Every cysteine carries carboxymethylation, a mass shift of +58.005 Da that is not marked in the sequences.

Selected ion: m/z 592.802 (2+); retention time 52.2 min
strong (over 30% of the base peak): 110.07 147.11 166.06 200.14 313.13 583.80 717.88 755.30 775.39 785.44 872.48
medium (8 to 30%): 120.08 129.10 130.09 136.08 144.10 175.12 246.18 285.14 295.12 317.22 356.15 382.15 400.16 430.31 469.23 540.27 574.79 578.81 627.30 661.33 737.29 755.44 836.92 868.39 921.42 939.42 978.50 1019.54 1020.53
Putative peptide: (fo)-HFSPEEIAVK (0.85)
PTMs: formylation on the N-terminus
Calculated mass: 1183.5873 Da
Cleavages seen: 7 of 9
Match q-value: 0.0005
Precursor neutral mass: 1183.589 Da
Order taken from the database: P4-E6
Peak identities: 110.07: imm(H), 120.08: imm(F), 129.10: y(1)-H2O, 130.09: y(1)-NH3, 147.11: y(1), 166.06: b(1), 246.18: y(2), 285.14: a(2), 295.12: b(2)-H2O, 313.13: b(2), 317.22: y(3), 356.15: PEE internal, 382.15: b(3)-H2O, 400.16: b(3), 430.31: y(4), 469.23: PEEI internal, 540.27: PEEIA internal, 583.80: prec-H2O^2, 737.29: b(6)-H2O, 755.30: b(6), 785.44: y(7), 868.39: b(7), 872.48: y(8), 921.42: b(8)-H2O, 939.42: b(8), 1019.54: y(9)

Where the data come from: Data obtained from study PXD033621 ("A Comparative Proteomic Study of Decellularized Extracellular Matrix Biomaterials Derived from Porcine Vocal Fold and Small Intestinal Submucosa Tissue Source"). Sample: Sus scrofa. Experimental condition: material: vocal fold; treatment: decellularized. Protease for the digest: trypsin. The experiment used Orbitrap Fusion as its mass spectrometer.